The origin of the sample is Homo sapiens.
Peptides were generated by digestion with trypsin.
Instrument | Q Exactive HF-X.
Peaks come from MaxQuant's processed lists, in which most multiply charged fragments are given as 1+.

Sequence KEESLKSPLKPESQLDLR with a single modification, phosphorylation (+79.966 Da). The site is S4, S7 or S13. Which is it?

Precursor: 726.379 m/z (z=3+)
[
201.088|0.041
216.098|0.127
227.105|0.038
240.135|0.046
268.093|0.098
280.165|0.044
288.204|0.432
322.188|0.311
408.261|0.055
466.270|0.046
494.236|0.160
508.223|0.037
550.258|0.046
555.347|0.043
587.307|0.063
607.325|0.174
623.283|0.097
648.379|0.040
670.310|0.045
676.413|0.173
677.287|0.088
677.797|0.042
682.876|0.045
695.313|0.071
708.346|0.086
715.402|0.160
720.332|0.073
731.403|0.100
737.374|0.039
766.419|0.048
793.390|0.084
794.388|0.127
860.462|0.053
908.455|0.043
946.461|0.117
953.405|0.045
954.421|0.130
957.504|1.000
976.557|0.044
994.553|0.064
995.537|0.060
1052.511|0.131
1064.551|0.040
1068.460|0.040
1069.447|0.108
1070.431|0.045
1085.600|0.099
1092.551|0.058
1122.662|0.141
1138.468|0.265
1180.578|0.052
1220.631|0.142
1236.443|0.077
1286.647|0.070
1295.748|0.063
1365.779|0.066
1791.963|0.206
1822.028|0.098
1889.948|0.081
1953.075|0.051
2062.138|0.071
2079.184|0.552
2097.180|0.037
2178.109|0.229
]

So it is S7: KEESLKS(+79.97)PLKPESQLDLR. S7 fits b5 at 587.307 and b6 at 715.402; the alternative, S4, fails to. The ions y6 at 731.403, y8 at 957.504 and b10 at 1220.631 fit S7 and not S13.

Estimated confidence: high
What each peak is: y2 288.204, y6 731.403, y7 860.462, y8 957.504, y9 1085.600, y11 1295.748, y11²⁺ 648.379, b5 587.307, b6 715.402, b9 1092.551, b10 1220.631, b16 1889.948, y12-H3PO4²⁺ 682.876, y16-H3PO4 1822.028, b2-H2O 240.135, b9-H3PO4 994.553, b10-H3PO4 1122.662, b16-H3PO4 1791.963, a9 1064.551, internal-PESQLD 670.310